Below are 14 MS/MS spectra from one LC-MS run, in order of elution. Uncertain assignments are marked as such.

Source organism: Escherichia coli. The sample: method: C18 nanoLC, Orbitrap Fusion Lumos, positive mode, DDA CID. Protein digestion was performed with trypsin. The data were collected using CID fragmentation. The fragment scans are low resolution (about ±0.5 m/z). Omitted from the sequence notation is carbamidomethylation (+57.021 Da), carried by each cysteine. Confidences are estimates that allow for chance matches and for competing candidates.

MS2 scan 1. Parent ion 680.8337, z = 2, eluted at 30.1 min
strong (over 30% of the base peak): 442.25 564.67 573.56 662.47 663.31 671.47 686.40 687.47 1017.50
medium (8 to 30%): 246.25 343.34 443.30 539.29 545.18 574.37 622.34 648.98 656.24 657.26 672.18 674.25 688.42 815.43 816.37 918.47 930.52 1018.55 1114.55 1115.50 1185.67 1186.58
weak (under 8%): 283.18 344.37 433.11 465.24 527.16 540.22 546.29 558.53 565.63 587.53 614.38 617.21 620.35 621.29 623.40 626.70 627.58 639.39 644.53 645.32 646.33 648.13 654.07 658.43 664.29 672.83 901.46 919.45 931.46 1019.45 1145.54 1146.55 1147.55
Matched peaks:
* 573.56 = y10^2+
* 686.40 = y6
* 671.47 = precursor-H2O^2+
* 442.25 = y4
* 1017.50 = y9
* 687.47 = y6 isotope
* 815.43 = y7
* 672.18 = precursor-NH3^2+
* 1018.55 = y9 isotope
* 545.18 = b5
* 816.37 = y7 isotope
* 930.52 = y8
* 918.47 = b8
* 656.24 = b6-H2O
* 1114.55 = b10
* 443.30 = y4 isotope
* 246.25 = y2
* 343.34 = b3
* 1185.67 = b11
* 674.25 = b6
* 1115.50 = b10 isotope
* 546.29 = b5 isotope
* 919.45 = b8 isotope
* 931.46 = y8 isotope
* 1145.54 = y10
* 646.33 = a6
* 901.46 = b8-NH3
Top candidate: TLQSDEPM[+15.9949]PVAR picked at isotope +1 (confident, 99%)
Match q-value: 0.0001 | Organism: Escherichia coli | Residues whose order the peaks leave open: T1-L2, P7-M8, P9-V10

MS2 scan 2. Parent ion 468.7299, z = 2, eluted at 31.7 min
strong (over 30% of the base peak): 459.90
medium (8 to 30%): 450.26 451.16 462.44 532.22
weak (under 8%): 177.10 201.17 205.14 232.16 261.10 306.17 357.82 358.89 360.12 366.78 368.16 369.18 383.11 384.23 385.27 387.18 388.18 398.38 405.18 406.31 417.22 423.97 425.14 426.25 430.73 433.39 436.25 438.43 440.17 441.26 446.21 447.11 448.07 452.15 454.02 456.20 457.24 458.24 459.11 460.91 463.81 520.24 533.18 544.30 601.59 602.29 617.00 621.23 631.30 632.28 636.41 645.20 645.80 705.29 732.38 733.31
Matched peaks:
* 459.90 = precursor-H2O^2+
* 532.22 = y5
* 366.78 = y7^2+
* 631.30 = y6
* 405.18 = b4
* 732.38 = y7
* 387.18 = b4-H2O
* 417.22 = y4
* 306.17 = b3
* 533.18 = y5 isotope
* 520.24 = b5
* 733.31 = y7 isotope
* 632.28 = y6 isotope
* 406.31 = b4 isotope
* 388.18 = b4-H2O isotope
Top candidate: GFTVDGQGR (confident, 99%)
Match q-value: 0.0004 | Organism: Escherichia coli | Residues whose order the peaks leave open: G1-F2, G6-R9

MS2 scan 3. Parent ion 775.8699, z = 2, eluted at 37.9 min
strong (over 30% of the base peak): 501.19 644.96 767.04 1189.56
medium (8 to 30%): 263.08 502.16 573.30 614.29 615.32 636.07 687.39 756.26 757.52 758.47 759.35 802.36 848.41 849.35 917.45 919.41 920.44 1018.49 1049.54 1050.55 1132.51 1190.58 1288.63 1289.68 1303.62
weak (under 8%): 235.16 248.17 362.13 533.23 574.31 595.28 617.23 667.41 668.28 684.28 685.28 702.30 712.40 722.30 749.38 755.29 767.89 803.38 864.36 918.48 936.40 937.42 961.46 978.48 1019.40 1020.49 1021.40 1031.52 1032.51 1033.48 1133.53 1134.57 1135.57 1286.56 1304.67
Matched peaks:
* 644.96 = y12^2+
* 1189.56 = y11
* 767.04 = precursor-H2O^2+
* 1288.63 = y12
* 1018.49 = y9
* 917.45 = y8
* 573.30 = y5
* 687.39 = y6
* 1132.51 = y10
* 802.36 = y7
* 1289.68 = y12 isotope
* 263.08 = b2
* 1303.62 = b12
* 235.16 = a2
* 1286.56 = b12-NH3
* 918.48 = y8 isotope
* 362.13 = b3
* 749.38 = b7
* 978.48 = b9
* 864.36 = b8
* 574.31 = y5 isotope
* 1133.53 = y10 isotope
* 1019.40 = y9 isotope
* 617.23 = b6-NH3
* 961.46 = b9-NH3
* 1304.67 = b12 isotope
* 248.17 = y2
* 803.38 = y7 isotope
* 595.28 = y11^2+
* 533.23 = b5
Top candidate: YVVGNTDDNPDITK (confident, 99%)
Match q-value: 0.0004 | Organism: Escherichia coli | Residues whose order the peaks leave open: Y1-V2, P10-I12, T13-K14

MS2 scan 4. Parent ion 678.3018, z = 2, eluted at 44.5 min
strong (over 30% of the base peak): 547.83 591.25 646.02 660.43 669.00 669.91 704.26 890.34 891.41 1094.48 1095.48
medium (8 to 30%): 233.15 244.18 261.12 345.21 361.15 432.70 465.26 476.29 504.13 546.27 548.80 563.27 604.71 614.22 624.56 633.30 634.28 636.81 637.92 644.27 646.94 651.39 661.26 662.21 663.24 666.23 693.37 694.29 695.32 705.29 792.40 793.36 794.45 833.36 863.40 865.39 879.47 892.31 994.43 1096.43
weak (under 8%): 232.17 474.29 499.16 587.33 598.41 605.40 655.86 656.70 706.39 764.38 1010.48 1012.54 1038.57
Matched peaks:
* 547.83 = y10^2+
* 1094.48 = y10
* 890.34 = y8
* 669.00 = precursor-H2O^2+
* 591.25 = y5
* 891.41 = y8 isotope
* 704.26 = y6
* 233.15 = a2
* 705.29 = y6 isotope
* 476.29 = y4
* 651.39 = b6
* 833.36 = y7
* 465.26 = b4
* 261.12 = b2
* 879.47 = b8
* 361.15 = y3
* 504.13 = b5-H2O
* 994.43 = b9
* 633.30 = b6-H2O
* 232.17 = y2
* 764.38 = b7
Top candidate: FIGM[+15.9949]GEIDDEGR picked at isotope +1 (confident, 99%)
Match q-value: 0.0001 | Organism: Escherichia coli | Residues whose order the peaks leave open: F1-I2, G3-M4, G11-R12

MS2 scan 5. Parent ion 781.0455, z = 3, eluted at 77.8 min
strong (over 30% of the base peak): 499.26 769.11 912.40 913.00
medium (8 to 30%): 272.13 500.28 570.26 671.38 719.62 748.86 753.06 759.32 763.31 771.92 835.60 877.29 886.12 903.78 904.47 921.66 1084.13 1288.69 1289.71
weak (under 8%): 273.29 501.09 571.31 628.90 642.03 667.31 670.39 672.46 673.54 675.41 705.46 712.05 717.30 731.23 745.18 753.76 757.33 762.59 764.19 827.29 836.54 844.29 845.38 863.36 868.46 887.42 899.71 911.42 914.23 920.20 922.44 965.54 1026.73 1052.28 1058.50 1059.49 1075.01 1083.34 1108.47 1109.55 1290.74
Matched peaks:
* 499.26 = y4
* 912.40 = b16-H2O^2+
* 921.66 = b16^2+
* 500.28 = y4 isotope
* 1288.69 = b11
* 886.12 = b15^2+
* 835.60 = b14^2+
* 570.26 = y5
* 671.38 = y6
* 753.06 = b13-H2O^2+
* 748.86 = y13^2+
* 1058.50 = b9
* 1059.49 = b9 isotope
* 965.54 = y8
* 731.23 = b6
* 844.29 = b7
* 672.46 = y6 isotope
* 642.03 = y11^2+
* 571.31 = y5 isotope
Top candidate: QPEFTQIDVETSFM[+15.9949]TAPQVR picked at isotope +1 (fairly confident, 90%)
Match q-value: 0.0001 | Organism: Escherichia coli | Residues whose order the peaks leave open: Q1-Q6, D8-V9, E10-T11, F13-M14, P17-R20

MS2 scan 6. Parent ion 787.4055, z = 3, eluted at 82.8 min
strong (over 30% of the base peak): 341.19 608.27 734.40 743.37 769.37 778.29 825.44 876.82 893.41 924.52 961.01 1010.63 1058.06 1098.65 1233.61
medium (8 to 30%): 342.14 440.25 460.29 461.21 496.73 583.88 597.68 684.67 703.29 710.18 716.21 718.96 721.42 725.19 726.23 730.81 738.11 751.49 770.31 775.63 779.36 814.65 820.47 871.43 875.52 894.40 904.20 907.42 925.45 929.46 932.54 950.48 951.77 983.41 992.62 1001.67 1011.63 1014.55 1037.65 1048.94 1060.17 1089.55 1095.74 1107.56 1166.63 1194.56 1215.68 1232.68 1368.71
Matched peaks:
* 893.41 = y8
* 1098.65 = b22-H2O^2+
* 1010.63 = y19^2+
* 1058.06 = b21^2+
* 961.01 = y18^2+
* 924.52 = b10
* 341.19 = b4
* 608.27 = y5
* 778.29 = y7
* 825.44 = b9
* 876.82 = b18^2+
* 734.40 = b15^2+
* 950.48 = b19^2+
* 992.62 = y9
* 1037.65 = b11
* 1014.55 = b20^2+
* 1107.56 = y10
* 440.25 = b5
* 1166.63 = b12
* 721.42 = y6
* 718.96 = y13^2+
* 461.21 = y4
* 894.40 = y8 isotope
* 1060.17 = y20^2+
* 1368.71 = b14
* 925.45 = b10 isotope
* 1001.67 = y19-H2O^2+
* 820.47 = b17^2+
* 1194.56 = y11
* 583.88 = b12^2+
* 597.68 = y11^2+
* 904.20 = y17^2+
* 1089.55 = y10-H2O
* 1095.74 = y21^2+
* 779.36 = y7 isotope
* 496.73 = y9^2+
Top candidate: VAAVVNN[+0.9840]GVVLESDVDGLM[+15.9949]QSVK (fairly confident, 85%); alternatively VAAVVN[+0.9840]NGVVLESDVDGLM[+15.9949]QSVK (doubtful, 10%)
Same sequence; the site is what is uncertain.
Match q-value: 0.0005 | Organism: Escherichia coli | Residues whose order the peaks leave open: V1-A2, N7-V9, V22-K23

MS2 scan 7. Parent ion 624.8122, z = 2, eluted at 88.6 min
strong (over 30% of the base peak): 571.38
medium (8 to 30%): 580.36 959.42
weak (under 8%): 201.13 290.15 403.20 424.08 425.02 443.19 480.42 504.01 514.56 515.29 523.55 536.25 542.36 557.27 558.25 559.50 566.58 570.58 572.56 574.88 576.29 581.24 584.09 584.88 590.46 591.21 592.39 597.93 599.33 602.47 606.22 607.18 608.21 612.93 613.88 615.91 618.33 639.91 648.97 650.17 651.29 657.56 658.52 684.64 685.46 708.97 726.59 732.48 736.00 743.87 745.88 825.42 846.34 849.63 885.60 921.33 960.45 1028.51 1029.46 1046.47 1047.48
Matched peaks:
* 580.36 = b10^2+
* 959.42 = b8
* 615.91 = precursor-H2O^2+
* 960.45 = b8 isotope
* 650.17 = b5
* 599.33 = y6
* 846.34 = b7
* 290.15 = y3
* 1046.47 = b9
* 1028.51 = b9-H2O
* 403.20 = y4
* 1047.48 = b9 isotope
* 651.29 = b5 isotope
Top candidate: M[+15.9949]EFPEPVISIA (fairly confident, 85%); alternatively anything else (doubtful, 15%)
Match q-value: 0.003 | Organism: Escherichia coli | Residues whose order the peaks leave open: M1-E5, P6-V7

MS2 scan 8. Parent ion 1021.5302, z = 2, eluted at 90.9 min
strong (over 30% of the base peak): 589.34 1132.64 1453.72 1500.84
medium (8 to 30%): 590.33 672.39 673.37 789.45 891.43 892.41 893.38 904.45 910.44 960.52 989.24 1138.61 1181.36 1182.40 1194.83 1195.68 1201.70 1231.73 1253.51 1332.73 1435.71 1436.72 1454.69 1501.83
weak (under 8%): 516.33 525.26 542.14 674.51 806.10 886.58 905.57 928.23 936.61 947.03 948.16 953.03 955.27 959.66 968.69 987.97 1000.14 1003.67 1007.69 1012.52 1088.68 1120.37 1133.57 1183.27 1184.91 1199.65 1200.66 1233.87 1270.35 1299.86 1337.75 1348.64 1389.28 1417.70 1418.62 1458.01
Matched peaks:
* 589.34 = y5
* 1500.84 = y14
* 1453.72 = b15
* 1132.64 = y10
* 1435.71 = b15-H2O
* 1501.83 = y14 isotope
* 789.45 = y7
* 910.44 = b10
* 1332.73 = y12
* 904.45 = y8
* 1231.73 = y11
* 590.33 = y5 isotope
* 1138.61 = b12
* 1454.69 = b15 isotope
* 1253.51 = b13
* 1133.57 = y10 isotope
* 525.26 = b6-NH3
* 1012.52 = precursor-H2O^2+
* 936.61 = y18^2+
* 905.57 = y8 isotope
* 886.58 = y8-H2O
* 542.14 = b6
Top candidate: GLAGNEPATVDIDSIPGFIR (fairly confident, 90%)
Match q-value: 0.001 | Organism: Escherichia coli | Residues whose order the peaks leave open: G1-L2, A3-E6, P7-A8, D11-I12, S14-I15, P16-R20

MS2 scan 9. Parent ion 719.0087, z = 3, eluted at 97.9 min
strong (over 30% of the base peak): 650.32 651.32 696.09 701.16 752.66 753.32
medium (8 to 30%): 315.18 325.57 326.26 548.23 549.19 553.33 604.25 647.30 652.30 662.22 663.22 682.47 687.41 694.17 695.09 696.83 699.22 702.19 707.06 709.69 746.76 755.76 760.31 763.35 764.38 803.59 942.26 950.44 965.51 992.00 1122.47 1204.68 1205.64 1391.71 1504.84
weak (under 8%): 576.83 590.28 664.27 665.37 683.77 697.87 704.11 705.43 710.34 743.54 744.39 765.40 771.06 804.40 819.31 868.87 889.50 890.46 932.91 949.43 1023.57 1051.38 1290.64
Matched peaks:
* 650.32 = y5
* 752.66 = b13^2+
* 696.09 = b12^2+
* 763.35 = y6
* 325.57 = y5^2+
* 548.23 = b5
* 760.31 = b7
* 663.22 = b6
* 553.33 = y4
* 1204.68 = b11
* 803.59 = y13^2+
* 889.50 = b8
* 949.43 = y7
* 743.54 = b13-H2O^2+
Top candidate: ATVFEDPELSDWLPYQDK picked at isotope +2 (fairly confident, 90%)
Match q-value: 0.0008 | Organism: Escherichia coli | Residues whose order the peaks leave open: A1-E5, L9-D11, Y15-K18

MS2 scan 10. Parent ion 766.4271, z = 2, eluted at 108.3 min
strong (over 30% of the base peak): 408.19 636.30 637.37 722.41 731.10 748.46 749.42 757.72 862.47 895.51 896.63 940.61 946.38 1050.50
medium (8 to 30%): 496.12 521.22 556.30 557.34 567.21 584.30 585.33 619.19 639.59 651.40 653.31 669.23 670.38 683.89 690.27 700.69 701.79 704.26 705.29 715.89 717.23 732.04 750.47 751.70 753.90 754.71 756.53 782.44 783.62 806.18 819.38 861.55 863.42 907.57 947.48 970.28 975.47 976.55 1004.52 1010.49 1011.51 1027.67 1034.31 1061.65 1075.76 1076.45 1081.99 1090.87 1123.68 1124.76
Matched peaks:
* 757.72 = precursor-NH3^2+
* 636.30 = y5
* 749.42 = y6
* 895.51 = b8
* 637.37 = y5 isotope
* 408.19 = y3
* 862.47 = y7
* 975.47 = y8
* 782.44 = b7
* 1123.68 = b10
* 556.30 = b5
* 521.22 = y4
* 1010.49 = b9
* 976.55 = y8 isotope
* 1124.76 = b10 isotope
* 750.47 = y6 isotope
* 783.62 = b7 isotope
* 1011.51 = b9 isotope
* 651.40 = b6-H2O
Top candidate: LDIDVILLDLNM[+15.9949]K picked at isotope +1 (confident, 99%)
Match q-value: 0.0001 | Organism: Escherichia coli | Residues whose order the peaks leave open: L1-V5, N11-K13

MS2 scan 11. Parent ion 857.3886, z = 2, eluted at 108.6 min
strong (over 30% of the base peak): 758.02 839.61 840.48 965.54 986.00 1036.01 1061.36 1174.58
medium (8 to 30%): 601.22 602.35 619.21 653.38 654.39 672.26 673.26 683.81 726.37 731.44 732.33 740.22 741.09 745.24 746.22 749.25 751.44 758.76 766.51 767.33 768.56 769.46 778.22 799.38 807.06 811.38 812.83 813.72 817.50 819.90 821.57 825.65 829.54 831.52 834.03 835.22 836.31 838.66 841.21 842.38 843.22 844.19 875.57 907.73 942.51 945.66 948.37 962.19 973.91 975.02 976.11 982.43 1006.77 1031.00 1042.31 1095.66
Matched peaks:
* 1061.36 = b10
* 1174.58 = b11
* 653.38 = y6
* 948.37 = b9
* 1095.66 = y10
* 766.51 = y7
* 732.33 = b7
* 601.22 = b6-H2O
* 619.21 = b6
* 982.43 = y9
Top candidate: ASDESELESLLDATAY (tentative, 55%); alternatively anything else (tentative, 45%)

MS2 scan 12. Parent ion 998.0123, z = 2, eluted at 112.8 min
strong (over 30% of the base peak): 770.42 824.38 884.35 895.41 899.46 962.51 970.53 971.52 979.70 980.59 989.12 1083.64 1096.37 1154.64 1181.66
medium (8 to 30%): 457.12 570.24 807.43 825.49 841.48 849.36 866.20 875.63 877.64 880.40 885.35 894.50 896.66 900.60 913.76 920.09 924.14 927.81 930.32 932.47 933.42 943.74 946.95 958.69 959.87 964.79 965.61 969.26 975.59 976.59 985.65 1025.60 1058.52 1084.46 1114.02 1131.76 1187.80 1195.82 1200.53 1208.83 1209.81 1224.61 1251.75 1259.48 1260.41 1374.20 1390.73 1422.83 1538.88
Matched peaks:
* 970.53 = y9
* 989.12 = precursor-H2O^2+
* 1154.64 = y11
* 824.38 = b8-NH3
* 899.46 = y8
* 895.41 = b9-NH3
* 1083.64 = y10
* 971.52 = y9 isotope
* 770.42 = y7
* 825.49 = b8-NH3 isotope
* 900.60 = y8 isotope
* 1025.60 = b10
* 457.12 = y4
* 570.24 = y5
* 1538.88 = b15
* 841.48 = b8
* 894.50 = b9-H2O
* 1084.46 = y10 isotope
Top candidate: QALADDNLALAESLLGHPF (fairly confident, 90%)
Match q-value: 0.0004 | Organism: Escherichia coli | Residues whose order the peaks leave open: Q1-L8, S13-L14, G16-F19

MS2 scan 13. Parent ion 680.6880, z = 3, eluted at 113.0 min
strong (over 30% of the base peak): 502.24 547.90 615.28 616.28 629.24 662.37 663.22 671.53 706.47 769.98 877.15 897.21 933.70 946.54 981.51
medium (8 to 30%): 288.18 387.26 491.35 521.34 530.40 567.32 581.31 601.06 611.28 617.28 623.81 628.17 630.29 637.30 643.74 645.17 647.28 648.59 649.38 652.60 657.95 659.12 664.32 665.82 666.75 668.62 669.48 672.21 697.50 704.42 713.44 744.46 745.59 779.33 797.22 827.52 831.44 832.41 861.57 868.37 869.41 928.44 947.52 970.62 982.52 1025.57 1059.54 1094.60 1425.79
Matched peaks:
* 615.28 = y5
* 629.24 = b6
* 877.15 = b17^2+
* 981.51 = b10
* 502.24 = y4
* 946.54 = y8
* 933.70 = b18^2+
* 706.47 = y13^2+
* 769.98 = b15^2+
* 547.90 = b11^2+
* 868.37 = b9
* 797.22 = b8
* 831.44 = y7
* 947.52 = y8 isotope
* 982.52 = b10 isotope
* 704.42 = b14-H2O^2+
* 288.18 = y2
* 630.29 = b6 isotope
* 1094.60 = b11
* 387.26 = y3
* 530.40 = y9^2+
* 744.46 = y6
* 928.44 = y8-H2O
* 657.95 = y12^2+
* 1425.79 = b14
* 779.33 = b8-H2O
* 697.50 = y13-H2O^2+
* 611.28 = b6-H2O
* 713.44 = b14^2+
* 832.41 = y7 isotope
* 491.35 = b10^2+
* 827.52 = b16^2+
* 869.41 = b9 isotope
* 1059.54 = y9
* 745.59 = y6 isotope
* 521.34 = y9-H2O^2+
Top candidate: AN[+0.9840]DIDVPAALIDSEIDVLR (fairly confident, 95%)
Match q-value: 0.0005 | Organism: Escherichia coli | Residues whose order the peaks leave open: A1-V6

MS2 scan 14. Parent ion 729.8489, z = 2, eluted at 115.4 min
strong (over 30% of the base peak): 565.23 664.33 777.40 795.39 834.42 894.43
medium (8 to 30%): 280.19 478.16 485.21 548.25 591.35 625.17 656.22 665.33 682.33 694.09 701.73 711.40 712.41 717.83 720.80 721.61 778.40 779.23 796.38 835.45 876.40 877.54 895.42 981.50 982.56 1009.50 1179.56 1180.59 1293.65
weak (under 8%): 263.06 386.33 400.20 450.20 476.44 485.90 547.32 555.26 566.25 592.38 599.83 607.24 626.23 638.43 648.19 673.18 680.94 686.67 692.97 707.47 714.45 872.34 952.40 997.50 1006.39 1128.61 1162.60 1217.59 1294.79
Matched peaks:
* 664.33 = y6
* 894.43 = b8
* 795.39 = b7
* 565.23 = y5
* 777.40 = y7
* 834.42 = y8
* 1179.56 = b11
* 981.50 = y9
* 625.17 = b5
* 720.80 = precursor-H2O^2+
* 796.38 = b7 isotope
* 895.42 = b8 isotope
* 665.33 = y6 isotope
* 876.40 = b8-H2O
* 478.16 = b4
* 1009.50 = b9
* 1180.59 = b11 isotope
* 1293.65 = b12
* 280.19 = y2
* 982.56 = y9 isotope
* 877.54 = b8-H2O isotope
* 835.45 = y8 isotope
* 682.33 = b6
* 548.25 = y5-NH3
* 566.25 = y5 isotope
* 607.24 = b5-H2O
* 547.32 = y5-H2O
* 626.23 = b5 isotope
* 1128.61 = y10
* 1294.79 = b12 isotope
* 1162.60 = b11-NH3
* 263.06 = y2-NH3
Top candidate: NTDFFGLVDGLNF (confident, 99%)
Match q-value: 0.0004 | Organism: Escherichia coli | Residues whose order the peaks leave open: N1-D3, G10-L11